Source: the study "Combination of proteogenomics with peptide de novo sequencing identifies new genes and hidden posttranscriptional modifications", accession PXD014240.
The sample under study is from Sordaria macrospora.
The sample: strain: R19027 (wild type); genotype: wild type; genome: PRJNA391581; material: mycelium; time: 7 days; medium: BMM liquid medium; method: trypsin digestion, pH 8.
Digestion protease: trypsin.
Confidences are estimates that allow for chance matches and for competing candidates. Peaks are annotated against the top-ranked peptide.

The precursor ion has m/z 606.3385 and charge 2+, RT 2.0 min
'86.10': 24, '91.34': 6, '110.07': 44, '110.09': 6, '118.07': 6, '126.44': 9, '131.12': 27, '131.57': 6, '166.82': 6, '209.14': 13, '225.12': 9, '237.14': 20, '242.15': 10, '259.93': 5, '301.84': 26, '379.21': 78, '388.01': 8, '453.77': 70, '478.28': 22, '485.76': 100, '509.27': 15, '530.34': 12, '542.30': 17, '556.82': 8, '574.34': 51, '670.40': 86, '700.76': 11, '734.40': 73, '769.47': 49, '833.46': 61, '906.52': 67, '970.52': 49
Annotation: 530.34 is y5, 734.40 is y7, 833.46 is y8, 970.52 is y9, 485.76 is y9 2+, 242.15 is b2, 379.21 is b3, 478.28 is b4, 670.40 is y7-CH4SO, 769.47 is y8-CH4SO, 453.77 is y9-CH4SO 2+, 225.12 is b2-NH3, 574.34 is precursor-CH4SO 2+, 209.14 is int(HV-CO), 237.14 is int(HV), 86.10 is imm L/I, 110.07 is imm H
First choice: LQHVGM(ox)VAGRK
Reliability: probable, 90%
Elemental formula: C51H90N18O14S
Calculated mass: 1210.6605 Da
Mass error: +1.6 ppm
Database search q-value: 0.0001
Protein: Fatty acid synthase subunit beta (SMACR_00840, A0A8S8ZKQ6)
Measured neutral mass: 1210.662 Da
Residues the ladder does not order: L1-Q2, G5-M6, V7-K11